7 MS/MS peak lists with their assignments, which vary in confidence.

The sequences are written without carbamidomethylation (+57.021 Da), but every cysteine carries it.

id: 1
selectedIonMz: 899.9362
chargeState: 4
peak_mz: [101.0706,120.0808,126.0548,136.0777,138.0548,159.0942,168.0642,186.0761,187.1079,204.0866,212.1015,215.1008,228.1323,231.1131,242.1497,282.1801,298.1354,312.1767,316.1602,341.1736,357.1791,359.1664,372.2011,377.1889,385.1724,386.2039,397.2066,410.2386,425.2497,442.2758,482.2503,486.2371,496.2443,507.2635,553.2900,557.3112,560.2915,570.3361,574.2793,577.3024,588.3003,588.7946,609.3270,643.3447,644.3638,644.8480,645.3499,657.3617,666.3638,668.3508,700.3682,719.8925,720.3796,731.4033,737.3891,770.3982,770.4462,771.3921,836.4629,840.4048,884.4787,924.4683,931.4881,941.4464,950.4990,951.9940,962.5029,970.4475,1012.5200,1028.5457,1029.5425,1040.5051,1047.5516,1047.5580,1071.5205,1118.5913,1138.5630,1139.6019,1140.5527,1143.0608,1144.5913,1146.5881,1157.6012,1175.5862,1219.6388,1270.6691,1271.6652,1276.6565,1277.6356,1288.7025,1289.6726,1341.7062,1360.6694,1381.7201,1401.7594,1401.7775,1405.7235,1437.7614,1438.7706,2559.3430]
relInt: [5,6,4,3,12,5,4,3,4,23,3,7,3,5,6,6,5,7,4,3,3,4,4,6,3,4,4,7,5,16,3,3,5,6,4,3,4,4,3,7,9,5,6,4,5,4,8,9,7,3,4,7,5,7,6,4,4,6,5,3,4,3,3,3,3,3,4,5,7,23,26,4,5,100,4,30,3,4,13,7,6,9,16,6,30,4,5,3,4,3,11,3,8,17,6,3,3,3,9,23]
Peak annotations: no assignments
Putative IDs: unassigned

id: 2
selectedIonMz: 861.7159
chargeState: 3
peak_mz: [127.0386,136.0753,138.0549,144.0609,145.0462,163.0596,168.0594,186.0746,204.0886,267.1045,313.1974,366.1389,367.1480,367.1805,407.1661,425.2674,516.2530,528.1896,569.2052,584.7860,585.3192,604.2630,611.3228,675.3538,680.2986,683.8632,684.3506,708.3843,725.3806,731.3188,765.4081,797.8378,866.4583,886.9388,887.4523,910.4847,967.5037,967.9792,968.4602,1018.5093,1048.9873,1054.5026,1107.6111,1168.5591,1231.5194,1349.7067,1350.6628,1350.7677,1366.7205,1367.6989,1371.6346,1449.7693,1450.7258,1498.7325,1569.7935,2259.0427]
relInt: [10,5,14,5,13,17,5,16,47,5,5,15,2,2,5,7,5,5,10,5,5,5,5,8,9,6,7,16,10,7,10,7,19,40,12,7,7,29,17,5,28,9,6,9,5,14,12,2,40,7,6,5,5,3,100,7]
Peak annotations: 425.27: y3, 611.32: y5, 708.38: y6, 765.41: y7, 866.46: y8, 967.50: y9, 1168.56: y11, 584.79: y11^2, 138.05: HexNAc fragment oxonium, 186.07: HexNAc-H2O oxonium, 204.09: HexNAc oxonium, 366.14: HexHexNAc oxonium, 528.19: Hex2HexNAc oxonium, 683.86: Y0^2, 886.94: Y2^2, 967.98: Y3^2, 1048.99: Y4^2, 1366.72: Y0, 1569.79: Y1, 2259.04: Y5
Putative IDs: {"VVN[+1216.4229]STTGPGEHLR": "90%"}
Modifications: an N-glycan of composition HexNAc2Hex5 on N3
Theoretical neutral mass: 2582.1229 Da
Matched intensity: 62%
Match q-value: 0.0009
Order taken from the database: N3-S4, G9-E10, H11-R13

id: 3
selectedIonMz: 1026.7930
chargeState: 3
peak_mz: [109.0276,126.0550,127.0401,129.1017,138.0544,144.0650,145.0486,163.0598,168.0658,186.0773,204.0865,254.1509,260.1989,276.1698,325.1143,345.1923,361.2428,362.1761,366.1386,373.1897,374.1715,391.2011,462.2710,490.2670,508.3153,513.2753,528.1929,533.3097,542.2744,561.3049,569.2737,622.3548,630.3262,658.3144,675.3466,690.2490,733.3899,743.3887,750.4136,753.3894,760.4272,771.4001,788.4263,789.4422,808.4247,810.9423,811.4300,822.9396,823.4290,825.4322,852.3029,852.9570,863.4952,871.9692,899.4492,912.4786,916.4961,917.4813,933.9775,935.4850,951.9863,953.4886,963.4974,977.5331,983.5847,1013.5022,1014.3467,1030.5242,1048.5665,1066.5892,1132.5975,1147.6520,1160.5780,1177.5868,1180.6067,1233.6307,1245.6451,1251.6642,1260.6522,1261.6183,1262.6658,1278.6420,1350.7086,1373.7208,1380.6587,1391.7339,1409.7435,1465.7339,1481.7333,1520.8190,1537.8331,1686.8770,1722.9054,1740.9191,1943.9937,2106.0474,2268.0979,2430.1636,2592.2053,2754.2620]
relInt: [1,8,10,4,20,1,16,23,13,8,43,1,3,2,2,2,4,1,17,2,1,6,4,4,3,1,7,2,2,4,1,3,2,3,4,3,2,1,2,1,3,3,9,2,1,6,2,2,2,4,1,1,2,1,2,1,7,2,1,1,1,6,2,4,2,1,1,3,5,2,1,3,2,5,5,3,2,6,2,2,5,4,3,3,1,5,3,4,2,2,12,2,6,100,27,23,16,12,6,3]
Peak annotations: 260.20: y2, 361.24: y3, 508.32: y4, 622.35: y5, 750.41: y6, 863.50: y7, 977.53: y8, 1048.57: y9, 1147.65: y10, 1262.67: y11, 1409.74: y12, 276.17: b2, 391.20: b3, 490.27: b4, 561.30: b5, 675.35: b6, 788.43: b7, 916.50: b8, 1030.52: b9, 1177.59: b10, 1278.64: b11, 1391.73: b12, 129.10: y1-18, 733.39: y6-17, 1245.65: y11-17, 373.19: b3-18, 374.17: b3-17, 658.31: b6-17, 771.40: b7-17, 899.45: b8-17, 1013.50: b9-17, 1160.58: b10-17, 1260.65: b11-18, 1261.62: b11-17, 1373.72: b12-18, 462.27: a4, 533.31: a5, 138.05: HexNAc fragment oxonium, 144.07: HexNAc fragment oxonium, 168.07: HexNAc-2H2O oxonium, 186.08: HexNAc-H2O oxonium, 204.09: HexNAc oxonium, 366.14: HexHexNAc oxonium, 513.28: Y0^3, 528.19: Hex2HexNAc oxonium, 1537.83: Y0, 1740.92: Y1, 1943.99: Y2, 2106.05: Y3, 2268.10: Y4, 2430.16: Y5
Putative IDs: {"KFDVANIQN[+1540.5285]FTLK": "90%"}
Modifications: an N-glycan of composition HexNAc2Hex7 on N9
Theoretical neutral mass: 3077.3585 Da
Matched intensity: 72%
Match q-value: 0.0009
Order taken from the database: none

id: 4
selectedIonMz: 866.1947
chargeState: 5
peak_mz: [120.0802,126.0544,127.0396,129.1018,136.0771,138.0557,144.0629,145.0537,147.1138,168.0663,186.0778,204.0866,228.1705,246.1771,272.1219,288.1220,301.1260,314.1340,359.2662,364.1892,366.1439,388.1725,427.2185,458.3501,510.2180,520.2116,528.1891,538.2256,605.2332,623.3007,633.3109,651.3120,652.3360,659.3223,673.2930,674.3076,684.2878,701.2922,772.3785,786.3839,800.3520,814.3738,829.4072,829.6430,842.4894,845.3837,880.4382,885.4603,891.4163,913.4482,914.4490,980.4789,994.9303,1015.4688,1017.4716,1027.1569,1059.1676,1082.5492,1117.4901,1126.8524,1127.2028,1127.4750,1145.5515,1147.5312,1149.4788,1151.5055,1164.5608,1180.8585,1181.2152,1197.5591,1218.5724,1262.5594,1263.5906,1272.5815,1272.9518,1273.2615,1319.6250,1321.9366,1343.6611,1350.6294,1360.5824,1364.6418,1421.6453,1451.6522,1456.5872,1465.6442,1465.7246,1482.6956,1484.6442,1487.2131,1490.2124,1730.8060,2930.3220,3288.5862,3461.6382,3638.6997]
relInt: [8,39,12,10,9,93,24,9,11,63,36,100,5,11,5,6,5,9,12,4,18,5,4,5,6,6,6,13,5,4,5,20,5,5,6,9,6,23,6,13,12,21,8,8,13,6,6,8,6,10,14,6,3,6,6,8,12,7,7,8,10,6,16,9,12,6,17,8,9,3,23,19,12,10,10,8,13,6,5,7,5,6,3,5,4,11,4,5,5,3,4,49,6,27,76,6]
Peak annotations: 147.11: y1, 246.18: y2, 359.27: y3, 427.22: b4, 651.31: b6, 814.37: b7, 913.45: b8, 1147.53: b10, 1262.56: b11, 980.48: b26^3, 129.10: y1-18, 228.17: y2-18, 633.31: b6-18, 786.38: a7, 138.06: HexNAc fragment oxonium, 144.06: HexNAc fragment oxonium, 168.07: HexNAc-2H2O oxonium, 186.08: HexNAc-H2O oxonium, 204.09: HexNAc oxonium, 366.14: HexHexNAc oxonium, 528.19: Hex2HexNAc oxonium, 1145.55: Y1+Fuc^3, 1164.56: Y2^3, 1218.57: Y3^3, 1272.58: Y4^3, 3288.59: Y1, 314.13: int PDT, 364.19: int TYV, 538.23: int PDTSH, 701.29: int PDTSHY, 120.08: imm F, 136.08: imm Y
Putative IDs: {"IPDTSHYVSFDGSYHAVRGN[+1241.4545]CTYVLVK": "90%"}
Modifications: an N-glycan of composition HexNAc3Hex3Fuc1 on N20
Theoretical neutral mass: 4325.9309 Da
Matched intensity: 52%
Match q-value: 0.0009
Order taken from the database: I1-T4, S5-H6, S9-F10, G12-V24

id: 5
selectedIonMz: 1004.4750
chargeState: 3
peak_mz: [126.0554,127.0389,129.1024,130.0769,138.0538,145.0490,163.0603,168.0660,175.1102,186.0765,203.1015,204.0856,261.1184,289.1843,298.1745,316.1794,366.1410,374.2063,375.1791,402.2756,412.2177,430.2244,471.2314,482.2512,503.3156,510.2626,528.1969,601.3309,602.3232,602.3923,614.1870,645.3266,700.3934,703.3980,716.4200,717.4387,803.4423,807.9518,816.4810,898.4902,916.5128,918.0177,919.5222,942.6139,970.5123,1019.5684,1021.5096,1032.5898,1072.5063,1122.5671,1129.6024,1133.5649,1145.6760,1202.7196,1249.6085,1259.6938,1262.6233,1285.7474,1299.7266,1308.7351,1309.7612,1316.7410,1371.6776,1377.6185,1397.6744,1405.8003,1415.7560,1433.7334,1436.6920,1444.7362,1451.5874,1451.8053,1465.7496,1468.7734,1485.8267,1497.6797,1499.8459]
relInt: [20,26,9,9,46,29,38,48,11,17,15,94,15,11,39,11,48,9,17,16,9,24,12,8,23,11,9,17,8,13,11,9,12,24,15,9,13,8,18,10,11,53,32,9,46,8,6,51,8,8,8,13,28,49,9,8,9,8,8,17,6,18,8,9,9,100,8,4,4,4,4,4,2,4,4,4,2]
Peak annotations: 289.18: y3, 402.28: y4, 503.32: y5, 602.39: y6, 716.42: y7, 942.61: y9, 1202.72: y11, 1316.74: y12, 203.10: b2, 430.22: b4, 803.44: b7, 916.51: b8, 1485.83: b14, 129.10: y1-18, 1299.73: y12-17, 298.17: b3-18, 412.22: b4-18, 510.26: b5-17, 898.49: b8-18, 175.11: a2, 138.05: HexNAc fragment oxonium, 168.07: HexNAc-2H2O oxonium, 186.08: HexNAc-H2O oxonium, 204.09: HexNAc oxonium, 366.14: HexHexNAc oxonium, 528.20: Hex2HexNAc oxonium, 816.48: Y0^2, 918.02: Y1^2, 1019.57: Y2^2, 1262.62: Y5^2, 374.21: int PYL, 601.33: int PYLIN
Putative IDs: {"TTLNPYLIN[+1378.4757]VTLAAK with an M+1 precursor": "90%"}
Modifications: an N-glycan of composition HexNAc2Hex6 on N9
Theoretical neutral mass: 3009.4051 Da
Matched intensity: 51%
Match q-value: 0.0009
Order taken from the database: P5-Y6

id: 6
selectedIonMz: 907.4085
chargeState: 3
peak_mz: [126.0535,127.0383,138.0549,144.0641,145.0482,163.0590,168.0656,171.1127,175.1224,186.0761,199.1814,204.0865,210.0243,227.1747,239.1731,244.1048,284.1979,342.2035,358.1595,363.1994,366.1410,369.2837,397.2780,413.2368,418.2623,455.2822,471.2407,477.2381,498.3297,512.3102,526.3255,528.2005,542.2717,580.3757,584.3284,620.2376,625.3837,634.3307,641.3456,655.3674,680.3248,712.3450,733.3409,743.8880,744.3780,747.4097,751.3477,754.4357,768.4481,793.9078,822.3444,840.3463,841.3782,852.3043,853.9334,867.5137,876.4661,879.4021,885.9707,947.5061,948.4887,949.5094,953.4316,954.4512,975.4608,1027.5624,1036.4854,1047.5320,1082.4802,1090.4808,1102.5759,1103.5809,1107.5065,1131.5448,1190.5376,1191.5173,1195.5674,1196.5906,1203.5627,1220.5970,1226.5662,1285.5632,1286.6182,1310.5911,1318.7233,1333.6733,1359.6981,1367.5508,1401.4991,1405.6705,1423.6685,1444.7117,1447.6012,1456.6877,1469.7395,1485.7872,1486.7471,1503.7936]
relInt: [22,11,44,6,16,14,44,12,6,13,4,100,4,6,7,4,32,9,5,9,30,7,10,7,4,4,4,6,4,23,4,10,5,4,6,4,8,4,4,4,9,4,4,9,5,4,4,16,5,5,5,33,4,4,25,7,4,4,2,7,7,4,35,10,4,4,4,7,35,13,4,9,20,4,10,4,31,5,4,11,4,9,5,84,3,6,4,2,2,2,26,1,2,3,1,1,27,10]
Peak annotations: 175.12: y1, 363.20: y3, 477.24: y4, 879.40: y7, 1107.51: y9, 1220.60: y10, 1333.67: y11, 171.11: b2, 284.20: b3, 397.28: b4, 512.31: b5, 625.38: b6, 754.44: b7, 867.51: b8, 1027.56: b9, 620.24: y5-17, 733.34: y6-17, 975.46: y8-17, 1090.48: y9-17, 1203.56: y10-17, 369.28: a4, 138.05: HexNAc fragment oxonium, 144.06: HexNAc fragment oxonium, 168.07: HexNAc-2H2O oxonium, 186.08: HexNAc-H2O oxonium, 204.09: HexNAc oxonium, 366.14: HexHexNAc oxonium, 528.20: Hex2HexNAc oxonium, 853.93: Y1^2, 1036.49: Y3^2, 1503.79: Y0, 199.18: int LI-28, 227.17: int LI, 342.20: int LID, 358.16: int DLE, 413.24: int ALID
Putative IDs: {"VALIDLELCN[+1216.4229]STR": "90%"}
Modifications: an N-glycan of composition HexNAc2Hex5 on N10
Theoretical neutral mass: 2719.1991 Da
Matched intensity: 48%
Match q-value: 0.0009
Order taken from the database: V1-A2, S11-T12

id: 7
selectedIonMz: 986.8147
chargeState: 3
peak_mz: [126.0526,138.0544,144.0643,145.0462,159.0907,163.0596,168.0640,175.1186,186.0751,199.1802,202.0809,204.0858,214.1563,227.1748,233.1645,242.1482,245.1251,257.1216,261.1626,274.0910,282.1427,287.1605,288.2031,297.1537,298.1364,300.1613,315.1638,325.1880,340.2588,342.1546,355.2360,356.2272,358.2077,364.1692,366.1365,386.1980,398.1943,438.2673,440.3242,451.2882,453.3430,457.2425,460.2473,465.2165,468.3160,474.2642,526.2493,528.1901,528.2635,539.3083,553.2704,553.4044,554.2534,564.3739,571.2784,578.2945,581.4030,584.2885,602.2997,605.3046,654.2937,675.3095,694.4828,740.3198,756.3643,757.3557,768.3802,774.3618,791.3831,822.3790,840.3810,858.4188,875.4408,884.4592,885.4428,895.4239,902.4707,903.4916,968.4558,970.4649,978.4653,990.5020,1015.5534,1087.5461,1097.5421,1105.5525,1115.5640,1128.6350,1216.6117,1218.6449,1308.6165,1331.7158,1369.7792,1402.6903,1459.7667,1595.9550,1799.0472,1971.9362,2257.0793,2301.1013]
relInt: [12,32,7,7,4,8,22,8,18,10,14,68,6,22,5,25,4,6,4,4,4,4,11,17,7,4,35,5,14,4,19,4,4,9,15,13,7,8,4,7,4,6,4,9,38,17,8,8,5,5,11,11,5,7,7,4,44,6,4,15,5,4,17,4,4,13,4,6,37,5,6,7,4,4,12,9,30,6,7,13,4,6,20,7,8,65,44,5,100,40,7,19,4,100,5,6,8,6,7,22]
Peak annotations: 364.17: y3, 465.22: y4, 578.29: y5, 902.47: y8, 1015.55: y9, 1128.64: y10, 1369.78: y12, 227.17: b2, 340.26: b3, 468.32: b4, 581.40: b5, 694.48: b6, 675.31: y6-17, 884.46: y8-18, 885.44: y8-17, 451.29: b4-17, 564.37: b5-17, 199.18: a2, 440.32: a4, 553.40: a5, 138.05: HexNAc fragment oxonium, 144.06: HexNAc fragment oxonium, 168.06: HexNAc-2H2O oxonium, 186.08: HexNAc-H2O oxonium, 204.09: HexNAc oxonium, 366.14: HexHexNAc oxonium, 528.19: Hex2HexNAc oxonium, 1595.96: Y0, 1799.05: Y1, 325.19: int PLN, 438.27: int LPLN
Putative IDs: {"IILQILPLNLTCGK, glycosylated (about 1362 Da of glycan, composition uncertain)": "90%"}

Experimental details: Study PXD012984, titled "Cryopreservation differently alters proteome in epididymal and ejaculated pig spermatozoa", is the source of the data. organism=Sus scrofa domesticus. Sample details: material: spermatozoa. For digestion, trypsin was used. The mass spectrometer used for acquisition was TripleTOF 5600.